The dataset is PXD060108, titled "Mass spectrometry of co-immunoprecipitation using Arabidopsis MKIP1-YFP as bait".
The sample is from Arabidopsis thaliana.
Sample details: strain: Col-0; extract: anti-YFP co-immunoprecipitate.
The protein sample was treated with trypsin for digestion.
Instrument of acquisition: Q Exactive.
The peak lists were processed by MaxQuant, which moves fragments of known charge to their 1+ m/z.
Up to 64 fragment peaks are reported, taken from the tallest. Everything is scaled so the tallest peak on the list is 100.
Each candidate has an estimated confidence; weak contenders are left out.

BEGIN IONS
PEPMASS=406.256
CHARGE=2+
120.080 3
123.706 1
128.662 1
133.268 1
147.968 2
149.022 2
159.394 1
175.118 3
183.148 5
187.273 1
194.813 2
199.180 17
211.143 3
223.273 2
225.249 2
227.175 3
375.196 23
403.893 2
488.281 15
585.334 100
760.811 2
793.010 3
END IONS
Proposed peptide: LLPIAER (98%)
Modifications: none
Formula: C37H66N10O10
Theoretical neutral mass: 810.4963 Da
Bonds covered: 4 of 6
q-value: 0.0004
Precursor neutral mass: 810.497 Da
Fragment matches:
- y1, 175.118
- int(LP-CO), 183.148
- a2, 199.180
- int(LP), 211.143
- b2, 227.175
- y3, 375.196
- y4, 488.281
- y5, 585.334